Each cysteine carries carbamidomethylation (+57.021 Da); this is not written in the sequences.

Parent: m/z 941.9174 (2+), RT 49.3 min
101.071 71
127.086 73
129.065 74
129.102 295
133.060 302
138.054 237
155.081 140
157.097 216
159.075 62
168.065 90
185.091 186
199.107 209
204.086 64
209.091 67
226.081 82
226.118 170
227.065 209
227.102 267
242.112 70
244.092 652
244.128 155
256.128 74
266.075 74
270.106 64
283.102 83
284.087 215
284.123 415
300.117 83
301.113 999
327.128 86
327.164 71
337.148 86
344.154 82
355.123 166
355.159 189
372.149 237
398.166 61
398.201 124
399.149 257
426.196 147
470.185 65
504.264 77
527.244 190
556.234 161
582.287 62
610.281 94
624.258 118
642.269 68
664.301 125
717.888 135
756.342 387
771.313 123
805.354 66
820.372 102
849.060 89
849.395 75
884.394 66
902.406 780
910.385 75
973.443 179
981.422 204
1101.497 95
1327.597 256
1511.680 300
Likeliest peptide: DQGAP[Oxidation]APEGAAPGEDKDEL
Match probability: 75%
Lower-ranked matches: n/a
Measured neutral mass: 1881.820 Da
Matched peaks:
b3 301.113
y8 902.406
b2 244.092
internal PEG 284.123
y15²⁺ 756.342
y15 1511.680
internal PE 227.102
internal PGED 399.149
y13 1327.597
b4 372.149
internal AP[Oxidation]-CO 157.097
b3-NH3 284.087
b2-NH3 227.065
internal PE-CO 199.107
b11 981.422
internal PGEDK 527.244
internal APEG 355.159
internal AP[Oxidation] 185.091
y9 973.443
internal APG 226.118
b4-NH3 355.123
b6 556.234
internal DK 244.128
internal PEGAA 426.196
internal PG 155.081
y13²⁺ 664.301
y17²⁺ 820.372
y11 1101.497
b3-H2O 283.102
a4 344.154
b2-H2O 226.081
y4 504.264
b10 910.385
internal AP[Oxidation]A 256.128
internal GA 129.065
internal PG-CO 127.086
Q immonium 101.071
internal GAP[Oxidation] 242.112
internal PGEDKD 642.269
internal PE-H2O 209.091
y7 805.354
y18²⁺ 884.394

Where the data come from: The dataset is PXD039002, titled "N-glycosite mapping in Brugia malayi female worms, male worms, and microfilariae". The sample was taken from Brugia malayi. Conditions of this sample: material: microfilariae; time: microfilariae; treatment: PNGase F deglycosylation in 18O water; extract: total tryptic peptides (no enrichment). Proteolysis was carried out with trypsin. The peptide ions were fragmented by HCD; the mass spectrometer was Q Exactive.